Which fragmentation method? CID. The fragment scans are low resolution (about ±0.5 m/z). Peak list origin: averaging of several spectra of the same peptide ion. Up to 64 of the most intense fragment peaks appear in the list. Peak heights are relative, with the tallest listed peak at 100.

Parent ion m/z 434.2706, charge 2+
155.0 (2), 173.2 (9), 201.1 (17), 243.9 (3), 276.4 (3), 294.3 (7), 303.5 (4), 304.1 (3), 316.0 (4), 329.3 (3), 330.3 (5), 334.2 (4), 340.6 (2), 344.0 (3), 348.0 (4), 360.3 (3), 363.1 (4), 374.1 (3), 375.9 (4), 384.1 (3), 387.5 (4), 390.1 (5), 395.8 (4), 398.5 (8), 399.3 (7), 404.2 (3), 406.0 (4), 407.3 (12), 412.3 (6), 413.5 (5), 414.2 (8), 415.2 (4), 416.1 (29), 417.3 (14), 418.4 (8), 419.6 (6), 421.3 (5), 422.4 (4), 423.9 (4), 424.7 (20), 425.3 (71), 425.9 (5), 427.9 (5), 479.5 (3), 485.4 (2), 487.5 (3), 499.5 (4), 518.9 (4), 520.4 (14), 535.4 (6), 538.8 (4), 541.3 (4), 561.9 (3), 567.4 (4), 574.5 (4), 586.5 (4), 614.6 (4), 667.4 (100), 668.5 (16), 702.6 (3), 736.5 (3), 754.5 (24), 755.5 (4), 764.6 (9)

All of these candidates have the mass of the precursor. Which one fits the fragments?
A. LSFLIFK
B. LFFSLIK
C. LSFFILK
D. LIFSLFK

Which one? A, LSFLIFK.

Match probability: 98%
What each peak is:
294.3: y2
407.3: y3
520.4: y4
667.4: y5
754.5: y6
201.1: b2
736.5: y6-H2O
330.3: b3-H2O
173.2: a2
425.3: precursor-H2O²⁺
668.5: y5 isotope
755.5: y6 isotope